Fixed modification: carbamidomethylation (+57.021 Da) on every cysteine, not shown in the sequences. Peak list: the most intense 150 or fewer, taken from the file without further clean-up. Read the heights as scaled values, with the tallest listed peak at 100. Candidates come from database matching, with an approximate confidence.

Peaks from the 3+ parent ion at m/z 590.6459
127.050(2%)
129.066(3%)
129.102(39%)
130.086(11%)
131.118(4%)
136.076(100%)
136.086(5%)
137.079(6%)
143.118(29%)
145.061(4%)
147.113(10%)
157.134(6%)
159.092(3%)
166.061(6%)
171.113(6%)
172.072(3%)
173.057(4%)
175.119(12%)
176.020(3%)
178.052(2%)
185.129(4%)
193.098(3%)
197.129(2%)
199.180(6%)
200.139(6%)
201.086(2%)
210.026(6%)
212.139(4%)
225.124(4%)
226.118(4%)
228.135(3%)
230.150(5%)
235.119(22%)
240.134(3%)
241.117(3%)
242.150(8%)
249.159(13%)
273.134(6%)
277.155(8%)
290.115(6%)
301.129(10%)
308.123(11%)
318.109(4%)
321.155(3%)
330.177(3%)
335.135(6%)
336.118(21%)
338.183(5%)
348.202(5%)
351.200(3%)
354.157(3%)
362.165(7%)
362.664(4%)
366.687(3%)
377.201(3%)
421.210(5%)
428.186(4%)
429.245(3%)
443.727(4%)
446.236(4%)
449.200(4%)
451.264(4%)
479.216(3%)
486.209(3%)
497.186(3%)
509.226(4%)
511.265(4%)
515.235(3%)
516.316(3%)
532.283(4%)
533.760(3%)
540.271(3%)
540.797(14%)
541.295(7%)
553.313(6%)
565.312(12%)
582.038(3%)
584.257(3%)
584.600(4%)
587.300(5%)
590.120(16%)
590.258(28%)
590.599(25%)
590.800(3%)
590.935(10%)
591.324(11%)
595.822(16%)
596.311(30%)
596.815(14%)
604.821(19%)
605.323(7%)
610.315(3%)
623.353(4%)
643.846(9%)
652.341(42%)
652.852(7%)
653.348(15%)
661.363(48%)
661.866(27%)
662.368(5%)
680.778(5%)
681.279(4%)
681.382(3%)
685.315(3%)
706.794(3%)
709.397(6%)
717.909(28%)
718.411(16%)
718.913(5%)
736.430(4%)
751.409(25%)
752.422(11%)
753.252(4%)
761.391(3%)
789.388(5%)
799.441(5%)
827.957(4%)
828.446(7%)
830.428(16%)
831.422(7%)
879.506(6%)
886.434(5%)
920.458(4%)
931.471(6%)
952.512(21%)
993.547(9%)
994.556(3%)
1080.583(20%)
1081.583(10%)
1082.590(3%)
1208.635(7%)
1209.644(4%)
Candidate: N(+0.98)GYILQSNKVSNIYR
ID confidence: fairly high, 95%
Next best: none in contention
Chemical formula: C78H124N22O25
Calculated monoisotopic mass: 1768.9108 Da
Precursor error: +2.9 ppm
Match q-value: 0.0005
Order not fixed by the main ion series: none
Annotated peaks: 175.119 [y1 +R]; 338.183 [y2 +Y]; 451.264 [y3 +I]; 565.312 [y4 +N]; 652.341 [y5 +S]; 751.409 [y6 +V]; 879.506 [y7 +K]; 993.547 [y8 +N]; 1080.583 [y9 +S]; 540.797 [y9++]; 1208.635 [y10 +Q]; 604.821 [y10++]; 661.363 [y11++ +L]; 717.909 [y12++ +I]; 799.441 [y13++ +Y]; 827.957 [y14++ +G]; 173.057 [b2 +N(+0.98)G]; 336.118 [b3 +Y]; 449.200 [b4 +I]; 321.155 [y2-NH3]; 532.283 [y9-NH3++]; 595.822 [y10-H2O++]; 596.311 [y10-NH3++]; 652.852 [y11-NH3++]; 709.397 [y12-NH3++]; 318.109 [b3-H2O]; 789.388 [b14-H2O++]; 145.061 [a2]; 308.123 [a3]; 421.210 [a4]; 200.139 [internal NI-CO]; 228.135 [internal NI]; 242.150 [internal LQ]; 249.159 [internal YI-CO]; 277.155 [internal YI]; 330.177 [internal SNK]; 429.245 [internal SNKV]; 136.076 [immonium Y]; 137.079 [immonium Y isotope]; 541.295 [y9++ isotope]; 596.815 [y10-NH3++ isotope]; 605.323 [y10++ isotope]; 653.348 [y5 isotope]; 661.866 [y11++ isotope]; 662.368 [y11++ 2nd isotope]; 718.411 [y12++ isotope]; 718.913 [y12++ 2nd isotope]; 994.556 [y8 isotope]; 1081.583 [y9 isotope]; 1082.590 [y9 2nd isotope]; 1209.644 [y10 isotope]

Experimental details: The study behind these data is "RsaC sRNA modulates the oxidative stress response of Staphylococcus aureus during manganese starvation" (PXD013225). The sample derives from Staphylococcus aureus. Experimental condition: material: cytoplasmic proteins; method: label-free nanoLC-MS/MS. Digestion: trypsin.